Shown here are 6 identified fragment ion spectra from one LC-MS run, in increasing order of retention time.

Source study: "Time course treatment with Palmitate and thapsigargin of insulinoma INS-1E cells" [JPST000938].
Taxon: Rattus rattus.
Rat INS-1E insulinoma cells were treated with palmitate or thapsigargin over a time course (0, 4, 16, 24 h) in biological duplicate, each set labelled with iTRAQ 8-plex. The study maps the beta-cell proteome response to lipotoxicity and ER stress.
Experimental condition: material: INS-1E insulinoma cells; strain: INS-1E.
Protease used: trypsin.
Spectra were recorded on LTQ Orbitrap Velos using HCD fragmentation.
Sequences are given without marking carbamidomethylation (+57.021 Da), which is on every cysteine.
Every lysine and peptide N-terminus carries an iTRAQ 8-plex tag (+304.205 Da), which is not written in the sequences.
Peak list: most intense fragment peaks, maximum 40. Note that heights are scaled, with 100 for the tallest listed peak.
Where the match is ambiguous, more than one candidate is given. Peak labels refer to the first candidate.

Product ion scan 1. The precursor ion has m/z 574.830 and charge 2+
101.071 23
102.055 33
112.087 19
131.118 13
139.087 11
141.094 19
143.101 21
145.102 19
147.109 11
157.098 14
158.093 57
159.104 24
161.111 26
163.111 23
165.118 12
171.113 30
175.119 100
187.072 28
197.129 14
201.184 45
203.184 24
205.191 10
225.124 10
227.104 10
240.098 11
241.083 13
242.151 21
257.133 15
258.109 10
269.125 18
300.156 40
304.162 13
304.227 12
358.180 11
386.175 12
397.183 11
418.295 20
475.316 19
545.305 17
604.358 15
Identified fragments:
- 175.12: y1 +R
- 304.16: y2 +E
- 545.31: y4 +LQ
- 418.30: b1 +L
- 475.32: b2 +G
- 604.36: b3 +E
- 158.09: y1-NH3
- 300.16: internal GEL
- 101.07: imm(Q)
- 102.06: imm(E)
- 112.09: imm(R-NH3)
Putative peptide: LGELQER
Probability: 0.99

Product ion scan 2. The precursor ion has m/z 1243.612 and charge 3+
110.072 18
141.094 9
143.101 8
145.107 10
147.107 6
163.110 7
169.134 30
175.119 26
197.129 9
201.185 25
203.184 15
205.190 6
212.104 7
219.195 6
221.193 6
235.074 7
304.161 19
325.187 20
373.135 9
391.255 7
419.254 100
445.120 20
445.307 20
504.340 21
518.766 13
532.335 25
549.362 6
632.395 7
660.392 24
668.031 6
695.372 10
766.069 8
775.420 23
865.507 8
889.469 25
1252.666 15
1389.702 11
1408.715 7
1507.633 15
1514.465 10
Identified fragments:
- 175.12: y1 +R
- 304.16: y2 +E
- 865.51: y4 +KE
- 1252.67: y7 +NCL
- 1389.70: y8 +H
- 695.37: y8++
- 419.25: b1 +N
- 532.34: b2 +L
- 660.39: b3 +Q
- 775.42: b4 +D
- 889.47: b5 +N
- 391.26: a1
- 504.34: a2
- 632.40: a3
- 169.13: internal PV-CO
- 197.13: internal PV
- 235.07: internal M[Oxidation]S
- 325.19: internal PVQ
- 373.14: internal QED
- 110.07: imm(H)
Putative peptide: NLQDNFQEDPVQM[Oxidation]SM[Oxidation]IIHNCLKEER
Probability: 0.90

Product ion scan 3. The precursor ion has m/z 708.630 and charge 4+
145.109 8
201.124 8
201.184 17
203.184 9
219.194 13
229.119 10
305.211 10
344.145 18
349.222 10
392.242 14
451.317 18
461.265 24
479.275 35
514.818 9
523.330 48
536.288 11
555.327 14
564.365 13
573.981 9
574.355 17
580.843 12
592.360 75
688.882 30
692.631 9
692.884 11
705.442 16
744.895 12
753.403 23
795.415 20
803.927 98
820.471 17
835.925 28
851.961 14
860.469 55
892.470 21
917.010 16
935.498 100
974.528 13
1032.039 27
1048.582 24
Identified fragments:
- 451.32: y1 +K
- 555.33: y6++
- 835.93: y11++
- 892.47: y12++ +L
- 392.24: b1 +S
- 479.28: b2 +S
- 592.36: b3 +L
- 705.44: b4 +L
- 820.47: b5 +D
- 935.50: b6 +D
- 1048.58: b7 +L
- 523.33: y6-CH4SO++
- 803.93: y11-CH4SO++
- 860.47: y12-CH4SO++
- 461.27: b2-H2O
- 574.36: b3-H2O
- 564.37: a3
- 692.63: precursor-CH4SO++++
- 201.12: internal SL
- 229.12: internal LD
- 344.15: internal LDD
- 305.21: intact tag
- 692.88: precursor-CH4SO++++ isotope
Putative peptide: SSLLDDLLTESEDM[Oxidation]AQRRK
Probability: 0.99

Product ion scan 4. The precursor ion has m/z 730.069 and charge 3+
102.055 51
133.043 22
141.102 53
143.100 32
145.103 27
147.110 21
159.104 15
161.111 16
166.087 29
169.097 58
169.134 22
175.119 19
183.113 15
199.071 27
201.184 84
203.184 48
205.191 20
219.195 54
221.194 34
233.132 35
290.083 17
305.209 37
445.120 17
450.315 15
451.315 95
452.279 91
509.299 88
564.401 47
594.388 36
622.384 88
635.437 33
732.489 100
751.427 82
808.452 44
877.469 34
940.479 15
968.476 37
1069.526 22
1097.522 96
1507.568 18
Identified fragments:
- 451.32: y1 +K
- 564.40: y2 +L
- 635.44: y3 +A
- 732.49: y4 +P
- 452.28: b1 +F
- 509.30: b2 +G
- 622.38: b3 +L
- 751.43: b4 +E
- 808.45: b5 +G
- 968.48: b6 +C
- 1097.52: b7 +E
- 594.39: a3
- 940.48: a6
- 1069.53: a7
- 141.10: internal PA-CO
- 169.10: internal PA
- 290.08: internal CE
- 102.06: imm(E)
- 133.04: imm(C(cam))
- 305.21: intact tag
Putative peptide: FGLEGCEVM[Oxidation]IPALK
Probability: 0.99

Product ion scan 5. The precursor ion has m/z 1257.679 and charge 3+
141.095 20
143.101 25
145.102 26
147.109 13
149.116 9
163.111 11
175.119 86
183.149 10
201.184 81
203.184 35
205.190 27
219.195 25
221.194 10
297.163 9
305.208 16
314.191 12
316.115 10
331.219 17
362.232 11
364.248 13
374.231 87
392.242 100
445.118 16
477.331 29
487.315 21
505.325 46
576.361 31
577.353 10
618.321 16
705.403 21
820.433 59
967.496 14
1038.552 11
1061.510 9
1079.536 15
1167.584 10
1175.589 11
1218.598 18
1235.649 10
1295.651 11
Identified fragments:
- 175.12: y1 +R
- 331.22: y2 +R
- 1235.65: y10
- 618.32: y10++
- 392.24: b1 +S
- 505.33: b2 +L
- 576.36: b3 +A
- 705.40: b4 +E
- 820.43: b5 +D
- 967.50: b6 +F
- 1038.55: b7 +A
- 1167.58: b8 +E
- 1295.65: b9 +Q
- 314.19: y2-NH3
- 1218.60: y10-NH3
- 487.32: b2-H2O
- 364.25: a1
- 477.33: a2
- 316.12: internal AED
- 305.21: intact tag
Putative peptide: SLAEDFAEQPIKDAVITVPAFFNQAERR
Probability: 0.90

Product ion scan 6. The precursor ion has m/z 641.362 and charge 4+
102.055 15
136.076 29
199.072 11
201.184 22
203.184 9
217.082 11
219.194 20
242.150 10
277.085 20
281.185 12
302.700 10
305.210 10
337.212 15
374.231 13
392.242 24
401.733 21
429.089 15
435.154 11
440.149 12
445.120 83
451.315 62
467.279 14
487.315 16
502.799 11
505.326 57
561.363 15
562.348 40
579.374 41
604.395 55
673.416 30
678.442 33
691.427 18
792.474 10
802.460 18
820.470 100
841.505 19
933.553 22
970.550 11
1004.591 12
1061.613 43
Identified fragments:
- 451.32: y1 +K
- 579.37: y2 +Q
- 678.44: y3 +V
- 841.51: y4 +Y
- 970.55: y5 +E
- 392.24: b1 +S
- 505.33: b2 +I
- 604.40: b3 +V
- 691.43: b4 +S
- 820.47: b5 +E
- 933.55: b6 +L
- 1004.59: b7 +A
- 1061.61: b8 +G
- 561.36: y2-H2O
- 562.35: y2-NH3
- 487.32: b2-H2O
- 673.42: b4-H2O
- 802.46: b5-H2O
- 792.47: a5
- 199.07: internal SE-H2O
- 217.08: internal SE
- 242.15: internal LAG
- 277.09: internal M[Oxidation]E
- 435.15: internal SAM[Oxidation]E
- 440.15: internal M[Oxidation]EY
- 102.06: imm(E)
- 136.08: imm(Y)
- 305.21: intact tag
Putative peptide: SIVSELAGLLSAM[Oxidation]EYVQK
Probability: 0.99